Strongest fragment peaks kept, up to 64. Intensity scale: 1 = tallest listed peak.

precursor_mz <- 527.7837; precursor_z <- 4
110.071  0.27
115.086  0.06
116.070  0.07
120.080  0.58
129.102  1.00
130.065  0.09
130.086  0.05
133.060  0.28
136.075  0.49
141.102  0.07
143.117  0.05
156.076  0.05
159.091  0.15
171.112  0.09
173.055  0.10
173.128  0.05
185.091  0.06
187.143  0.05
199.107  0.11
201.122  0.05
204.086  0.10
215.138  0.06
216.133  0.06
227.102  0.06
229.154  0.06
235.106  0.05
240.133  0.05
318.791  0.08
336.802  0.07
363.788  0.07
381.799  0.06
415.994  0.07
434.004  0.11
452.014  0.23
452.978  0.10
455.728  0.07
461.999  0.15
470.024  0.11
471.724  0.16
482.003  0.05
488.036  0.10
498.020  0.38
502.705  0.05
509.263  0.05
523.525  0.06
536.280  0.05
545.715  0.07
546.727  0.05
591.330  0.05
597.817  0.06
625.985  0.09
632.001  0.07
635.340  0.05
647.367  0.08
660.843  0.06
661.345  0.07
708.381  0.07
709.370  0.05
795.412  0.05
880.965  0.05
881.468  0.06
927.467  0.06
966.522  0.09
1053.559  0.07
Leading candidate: KSPEDLERLLPHKVFEGN
Assignment confidence: 60%
Other possibilities: none close
Interpreted peaks: 120.080 immonium F; 133.060 y_1; 110.071 immonium H; 199.107 b_2-NH3; 173.055 y_2-NH3; 708.381 b_12(2+); 455.728 y_8-NH3(2+); 523.525 precursor-NH3(4+); 216.133 b_2; 927.467 y_8; 591.330 b_10(2+)

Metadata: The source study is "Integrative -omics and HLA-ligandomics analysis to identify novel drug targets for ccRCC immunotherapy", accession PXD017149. The origin of the sample is Homo sapiens. Sample conditions: material: tumor tissue; clinical group: clear cell renal cell carcinoma; extract: HLA class II peptides (Tü39 and L243 immunoprecipitation). The peptides under study were measured in the absence of a protease digestion step. Instrument: LTQ Orbitrap; fragmentation: HCD.